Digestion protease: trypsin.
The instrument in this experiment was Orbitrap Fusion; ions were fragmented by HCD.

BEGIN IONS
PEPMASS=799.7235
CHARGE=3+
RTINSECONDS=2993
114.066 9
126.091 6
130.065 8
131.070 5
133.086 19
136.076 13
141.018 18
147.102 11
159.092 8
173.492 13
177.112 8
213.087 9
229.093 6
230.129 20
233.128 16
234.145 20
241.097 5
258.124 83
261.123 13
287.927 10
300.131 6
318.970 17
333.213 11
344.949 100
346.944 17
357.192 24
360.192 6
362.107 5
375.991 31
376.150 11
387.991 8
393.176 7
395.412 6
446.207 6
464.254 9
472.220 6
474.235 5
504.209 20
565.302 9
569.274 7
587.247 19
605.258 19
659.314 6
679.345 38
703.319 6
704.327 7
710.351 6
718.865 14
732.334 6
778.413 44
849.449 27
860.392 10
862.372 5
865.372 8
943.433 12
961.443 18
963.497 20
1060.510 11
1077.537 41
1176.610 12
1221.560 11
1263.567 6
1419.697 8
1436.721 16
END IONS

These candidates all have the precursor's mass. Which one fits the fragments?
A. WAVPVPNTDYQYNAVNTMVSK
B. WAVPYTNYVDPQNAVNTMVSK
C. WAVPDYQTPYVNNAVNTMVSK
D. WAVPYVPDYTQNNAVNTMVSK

Option C: WAVPDYQTPYVNNAVNTMVSK. Tally of matched b and y ions: 10 for A, 10 for B, 19 for C and 11 for D.

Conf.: confident, 99%
Peak annotations:
136.076 immonium Y
159.092 immonium W
213.087 internal-PD
229.093 internal-NN
230.129 a2
233.128 internal-PY-CO
234.145 y2
258.124 b2
261.123 internal-PY
300.131 internal-NNA
333.213 y3
357.192 b3
360.192 internal-PYV
376.150 internal-PDY
393.176 internal-YQT
446.207 internal-VNTM
464.254 y4
474.235 internal-PYVN
504.209 internal-PDYQ
565.302 y5
569.274 b5
605.258 internal-PDYQT
659.314 internal-PYVNNA
679.345 y6
710.351 y13-NH3 2+
718.865 y13 2+
732.334 b6
778.413 y7
849.449 y8
860.392 b7
943.433 b8-H2O
961.443 b8
963.497 y9
1060.510 y10-NH3
1077.537 y10
1176.610 y11
1221.560 b10
1419.697 y13-NH3
1436.721 y13